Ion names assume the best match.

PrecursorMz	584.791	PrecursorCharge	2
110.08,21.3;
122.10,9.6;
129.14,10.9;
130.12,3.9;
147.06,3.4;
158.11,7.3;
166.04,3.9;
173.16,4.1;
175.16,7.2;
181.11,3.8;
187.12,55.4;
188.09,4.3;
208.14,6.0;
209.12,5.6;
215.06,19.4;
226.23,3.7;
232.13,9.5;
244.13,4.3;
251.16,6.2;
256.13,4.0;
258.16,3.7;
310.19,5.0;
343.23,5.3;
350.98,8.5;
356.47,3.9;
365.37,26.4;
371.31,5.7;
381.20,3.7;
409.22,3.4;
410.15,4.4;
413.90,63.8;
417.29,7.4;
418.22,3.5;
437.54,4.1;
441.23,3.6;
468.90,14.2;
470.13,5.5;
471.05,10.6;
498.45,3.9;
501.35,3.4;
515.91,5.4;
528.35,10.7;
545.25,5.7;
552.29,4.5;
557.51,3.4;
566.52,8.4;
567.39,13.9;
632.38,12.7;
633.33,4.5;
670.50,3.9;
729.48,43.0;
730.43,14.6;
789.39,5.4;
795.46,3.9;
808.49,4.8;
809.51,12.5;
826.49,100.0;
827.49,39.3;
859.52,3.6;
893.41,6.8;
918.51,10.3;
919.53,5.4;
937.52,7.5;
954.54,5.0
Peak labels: 175.16 is y1 +R, 232.13 is y2 +G, 417.29 is y4 +NA, 545.25 is y5 +Q, 632.38 is y6 +S, 729.48 is y7 +P, 365.37 is y7++, 826.49 is y8 +P, 413.90 is y8++, 954.54 is y9 +Q, 215.06 is b2 +DV, 343.23 is b3 +Q, 158.11 is y1-NH3, 528.35 is y5-NH3, 808.49 is y8-H2O, 809.51 is y8-NH3, 468.90 is y9-H2O++, 187.12 is a2, 633.33 is y6 13C, 730.43 is y7 13C, 827.49 is y8 13C
Putative peptide: DVQPPSQNAGR
How sure: near certain
Runners-up: nothing close
PTMs: none
Calculated monoisotopic mass: 1167.5632 Da
Neutral mass: 1167.567 Da
Order not fixed by the main ion series: D1-V2, N8-A9

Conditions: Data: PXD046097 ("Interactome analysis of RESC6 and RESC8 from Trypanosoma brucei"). The biological source of the sample is Trypanosoma brucei. The sample: strain: procyclic form 29-13; material: mitochondrial extract; extract: streptavidin pulldown of biotinylated proteins; genotype: RESC6-TurboID, RESC14 RNAi. The peptides come from proteins digested with trypsin. Peptides were fragmented with HCD and the spectra were recorded on Orbitrap Fusion Lumos. Fragment m/z values are accurate only to about 0.5.